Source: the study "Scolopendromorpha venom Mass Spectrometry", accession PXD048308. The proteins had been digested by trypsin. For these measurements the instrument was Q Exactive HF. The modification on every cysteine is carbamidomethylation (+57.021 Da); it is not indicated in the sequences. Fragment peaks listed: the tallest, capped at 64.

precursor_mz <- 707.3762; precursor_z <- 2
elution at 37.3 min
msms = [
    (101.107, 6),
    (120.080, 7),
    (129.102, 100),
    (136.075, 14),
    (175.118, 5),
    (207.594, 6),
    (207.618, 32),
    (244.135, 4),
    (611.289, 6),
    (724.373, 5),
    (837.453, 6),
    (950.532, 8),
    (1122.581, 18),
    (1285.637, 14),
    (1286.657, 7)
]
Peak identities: [(175.118, "y1+"), (611.289, "y4+"), (724.373, "y5+"), (837.453, "y6+"), (950.532, "y7+"), (1122.581, "y9+"), (1285.637, "y10+"), (244.135, "y2-H2O+"), (101.107, "a1+"), (136.075, "imm Y")]
Leading candidate: KYGDILIWYSR (high, 90%)
Modifications: none; Chemical formula: C68H100N16O17; Monoisotopic mass: 1412.7452 Da; Explained intensity: 36%; Neutral mass: 1412.738 Da; Stretches of unproven order: G3-D4, W8-S10